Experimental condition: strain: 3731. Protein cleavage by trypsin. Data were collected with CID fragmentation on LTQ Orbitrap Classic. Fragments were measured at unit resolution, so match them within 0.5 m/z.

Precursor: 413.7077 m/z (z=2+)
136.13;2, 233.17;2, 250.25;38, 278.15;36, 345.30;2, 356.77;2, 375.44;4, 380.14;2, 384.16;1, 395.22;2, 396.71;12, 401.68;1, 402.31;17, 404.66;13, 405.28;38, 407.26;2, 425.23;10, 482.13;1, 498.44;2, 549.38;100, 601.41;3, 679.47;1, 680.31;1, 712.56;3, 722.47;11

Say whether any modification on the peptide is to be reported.
No reportable modification.

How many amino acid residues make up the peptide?
A total of 7 residues.

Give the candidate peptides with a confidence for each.
1. NYFGPTK (secure)

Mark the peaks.
m/z 345.30: y3 +PTK
m/z 402.31: y4 +G
m/z 549.38: y5 +F
m/z 712.56: y6 +Y
m/z 356.77: y6^2
m/z 278.15: b2 +NY
m/z 425.23: b3 +F
m/z 680.31: b6 +GPT
m/z 407.26: b3-18
m/z 250.25: a2
m/z 404.66: prec-18^2
m/z 136.13: Y immonium

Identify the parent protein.
DUF3575 domain-containing protein (K0H07_18310, A0AAW4ZAR3), residues 179 to 185; it is shared, with other genes numbering 14.